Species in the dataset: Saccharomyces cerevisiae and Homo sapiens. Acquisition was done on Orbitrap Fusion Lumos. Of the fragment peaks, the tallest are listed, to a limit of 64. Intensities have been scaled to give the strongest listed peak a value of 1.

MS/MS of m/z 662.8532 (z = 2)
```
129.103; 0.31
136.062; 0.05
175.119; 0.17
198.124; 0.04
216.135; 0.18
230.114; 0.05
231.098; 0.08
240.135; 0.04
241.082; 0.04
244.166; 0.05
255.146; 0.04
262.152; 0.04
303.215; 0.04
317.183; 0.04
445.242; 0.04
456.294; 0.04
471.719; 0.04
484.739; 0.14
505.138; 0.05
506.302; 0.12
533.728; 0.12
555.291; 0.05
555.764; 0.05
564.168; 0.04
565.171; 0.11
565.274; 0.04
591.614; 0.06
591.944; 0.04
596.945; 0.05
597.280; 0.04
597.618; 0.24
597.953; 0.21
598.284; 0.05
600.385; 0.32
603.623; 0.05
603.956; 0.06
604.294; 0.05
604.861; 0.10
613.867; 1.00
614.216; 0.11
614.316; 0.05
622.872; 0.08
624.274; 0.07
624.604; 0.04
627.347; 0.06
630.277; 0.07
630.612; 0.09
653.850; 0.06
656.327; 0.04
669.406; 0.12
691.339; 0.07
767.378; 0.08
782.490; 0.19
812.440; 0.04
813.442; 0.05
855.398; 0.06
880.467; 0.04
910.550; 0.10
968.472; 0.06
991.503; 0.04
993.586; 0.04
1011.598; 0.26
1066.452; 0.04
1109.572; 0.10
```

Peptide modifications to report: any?
Yes. Modification(s): phosphorylation on S6.

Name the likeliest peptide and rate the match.
* SKTQLS[Phospho]PSIKR 99%

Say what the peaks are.
175.119 → y(1)
198.124 → b(2)-H2O
216.135 → b(2)
230.114 → internal-TQ
303.215 → y(2)
317.183 → b(3)
445.242 → b(4)
506.302 → y(9)-H3PO4++
555.291 → y(9)++
600.385 → y(5)
613.867 → precursor-H3PO4++
627.347 → b(6)-H3PO4
653.850 → precursor-H2O++
669.406 → y(6)-H3PO4
767.378 → y(6)
782.490 → y(7)-H3PO4
880.467 → y(7)
910.550 → y(8)-H3PO4
991.503 → y(8)-NH3
1011.598 → y(9)-H3PO4
1109.572 → y(9)

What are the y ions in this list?
y1, y2, y5, y6, y7 and y9.